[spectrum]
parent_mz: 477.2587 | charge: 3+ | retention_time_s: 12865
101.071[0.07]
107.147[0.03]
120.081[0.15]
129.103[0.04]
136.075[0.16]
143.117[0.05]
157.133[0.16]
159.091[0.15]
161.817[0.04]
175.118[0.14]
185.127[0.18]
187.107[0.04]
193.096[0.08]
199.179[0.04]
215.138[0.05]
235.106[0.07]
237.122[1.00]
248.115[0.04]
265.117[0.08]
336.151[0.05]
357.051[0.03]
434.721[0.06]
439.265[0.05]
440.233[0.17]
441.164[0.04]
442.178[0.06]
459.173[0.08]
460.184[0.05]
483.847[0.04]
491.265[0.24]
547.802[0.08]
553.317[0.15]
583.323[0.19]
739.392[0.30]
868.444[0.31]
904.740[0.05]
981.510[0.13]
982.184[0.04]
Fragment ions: [(237.122, "a2"), (868.444, "y6"), (739.392, "y5"), (491.265, "y7^2+"), (583.323, "y9^2+"), (185.127, "int. AL"), (440.233, "y3"), (136.075, "Imm-Y"), (157.133, "int. AL-28"), (159.091, "Imm-W"), (553.317, "y4"), (175.118, "y1"), (981.510, "y7"), (265.117, "b2"), (547.802, "y8^2+"), (235.106, "int. YA"), (101.071, "Imm-Q"), (434.721, "y6^2+"), (336.151, "b3")]
Proposed peptide: TYALLEWLQHR
Est. probability: 0.99
Mods: none | Chemical formula: C67H100N18O17 | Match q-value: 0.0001 | Stretches of unproven order: T1-Y2, Q9-H10

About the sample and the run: Sample details: organism: Synechococcus; treatment: cyanophage infection. Cleaved with trypsin. Tandem mass spectra were obtained on Q Exactive by means of HCD fragmentation.